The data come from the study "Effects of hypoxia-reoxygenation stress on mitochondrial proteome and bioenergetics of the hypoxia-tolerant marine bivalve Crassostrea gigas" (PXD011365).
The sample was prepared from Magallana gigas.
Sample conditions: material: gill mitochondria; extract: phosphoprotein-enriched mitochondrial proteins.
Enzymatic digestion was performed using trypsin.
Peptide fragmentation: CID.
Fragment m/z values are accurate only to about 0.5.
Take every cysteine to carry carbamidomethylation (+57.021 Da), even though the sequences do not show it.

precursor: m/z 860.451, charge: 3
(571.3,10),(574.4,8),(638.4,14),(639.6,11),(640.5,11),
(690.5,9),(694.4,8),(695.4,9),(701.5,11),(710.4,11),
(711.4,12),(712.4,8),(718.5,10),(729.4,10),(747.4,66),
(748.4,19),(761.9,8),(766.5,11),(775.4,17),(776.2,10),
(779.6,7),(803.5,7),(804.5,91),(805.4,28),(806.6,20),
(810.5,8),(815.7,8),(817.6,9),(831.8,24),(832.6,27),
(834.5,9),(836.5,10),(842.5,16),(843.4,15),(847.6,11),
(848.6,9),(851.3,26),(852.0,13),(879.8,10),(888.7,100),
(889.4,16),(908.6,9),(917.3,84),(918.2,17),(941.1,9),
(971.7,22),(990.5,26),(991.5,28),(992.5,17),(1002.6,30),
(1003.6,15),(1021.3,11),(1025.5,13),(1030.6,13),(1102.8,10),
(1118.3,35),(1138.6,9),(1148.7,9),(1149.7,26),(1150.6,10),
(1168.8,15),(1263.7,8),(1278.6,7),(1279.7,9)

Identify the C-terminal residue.
K (lysine).

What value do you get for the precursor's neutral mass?
That works out to 2578.331 Da: (m/z − 1.00728) × 3.

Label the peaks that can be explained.
y7 (747.4); y8 +G (804.5); y10 +LL (1030.6); y18²⁺ (971.7); y19²⁺ +V (1021.3); y20²⁺ +Y (1102.8); b5 (638.4); b13²⁺ (775.4); b15²⁺ +LL (888.7); b16²⁺ +G (917.3); b20²⁺ (1118.3); b21²⁺ +T (1168.8); y7 13C (748.4); y8 13C (805.4)

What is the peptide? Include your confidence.
EFVYVSQDPKDQLLLGPAYATPK [99%]

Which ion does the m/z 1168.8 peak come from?
m/z 1168.8 represents b21²⁺, namely the first 21 residues (EFVYVSQDPKDQLLLGPAYAT), charge 2+.

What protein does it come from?
acetyl-CoA C-acyltransferase (A0A8W8KQB7), residues 332 to 354 (other genes whose proteins hold it: 2).